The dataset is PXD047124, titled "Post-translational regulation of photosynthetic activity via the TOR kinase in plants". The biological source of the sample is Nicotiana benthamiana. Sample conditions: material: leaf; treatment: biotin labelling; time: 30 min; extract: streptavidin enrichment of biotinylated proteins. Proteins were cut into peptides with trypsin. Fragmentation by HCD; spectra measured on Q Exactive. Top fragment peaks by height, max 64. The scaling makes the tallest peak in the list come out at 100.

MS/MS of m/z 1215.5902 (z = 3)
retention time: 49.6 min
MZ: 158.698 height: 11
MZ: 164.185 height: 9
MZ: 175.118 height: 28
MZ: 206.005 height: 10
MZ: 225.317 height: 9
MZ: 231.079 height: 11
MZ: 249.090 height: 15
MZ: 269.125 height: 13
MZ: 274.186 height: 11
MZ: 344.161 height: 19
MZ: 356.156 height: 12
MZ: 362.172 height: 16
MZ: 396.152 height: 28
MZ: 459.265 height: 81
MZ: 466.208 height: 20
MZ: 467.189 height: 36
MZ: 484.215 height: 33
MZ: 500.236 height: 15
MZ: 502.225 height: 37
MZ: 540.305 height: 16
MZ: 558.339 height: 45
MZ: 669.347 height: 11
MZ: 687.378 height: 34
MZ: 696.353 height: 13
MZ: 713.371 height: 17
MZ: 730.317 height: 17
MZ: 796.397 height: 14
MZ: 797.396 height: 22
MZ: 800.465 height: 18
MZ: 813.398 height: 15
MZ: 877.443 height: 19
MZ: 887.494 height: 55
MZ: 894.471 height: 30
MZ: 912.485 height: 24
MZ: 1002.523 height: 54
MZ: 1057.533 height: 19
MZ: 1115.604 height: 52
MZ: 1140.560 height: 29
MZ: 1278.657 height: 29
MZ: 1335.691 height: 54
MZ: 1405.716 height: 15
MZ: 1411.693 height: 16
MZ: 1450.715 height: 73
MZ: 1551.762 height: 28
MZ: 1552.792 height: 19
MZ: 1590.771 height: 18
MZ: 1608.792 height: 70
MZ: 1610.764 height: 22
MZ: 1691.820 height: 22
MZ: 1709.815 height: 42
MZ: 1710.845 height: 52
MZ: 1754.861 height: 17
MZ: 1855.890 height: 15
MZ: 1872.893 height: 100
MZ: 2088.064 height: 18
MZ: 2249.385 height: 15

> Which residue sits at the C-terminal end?
Arginine, R.

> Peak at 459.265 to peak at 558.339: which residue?
A gap of 99.074 fits valine (V), residue mass 99.068.

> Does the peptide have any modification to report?
Yes - oxidation on M14 and deamidation on N21.

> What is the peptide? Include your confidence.
QSQSAPLTVEEQIM(+15.99)TIYTGTN(+0.98)GYLDSLEVGQVR
Certainty: 0.99

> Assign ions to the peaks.
175.118: y1 | 231.079: M(+15.99)T-H2O internal | 249.090: M(+15.99)T internal | 274.186: y2 | 344.161: b3 | 362.172: IM(+15.99)T internal | 459.265: y4 | 484.215: b5-H2O | 500.236: EEQI internal | 502.225: b5 | 540.305: PLTVE internal | 558.339: y5 | 669.347: PLTVEE internal | 687.378: y6 | 796.397: b8-NH3 | 800.465: y7 | 813.398: b8 | 887.494: y8 | 894.471: b9-H2O | 912.485: b9 | 1002.523: y9 | 1115.604: y10 | 1278.657: y11 | 1335.691: y12 | 1411.693: b13 | 1450.715: y13 | 1551.762: y14 | 1590.771: y15-H2O | 1608.792: y15 | 1691.820: y16-H2O | 1709.815: y16 | 1754.861: b16-H2O | 1855.890: y17-NH3 | 1872.893: y17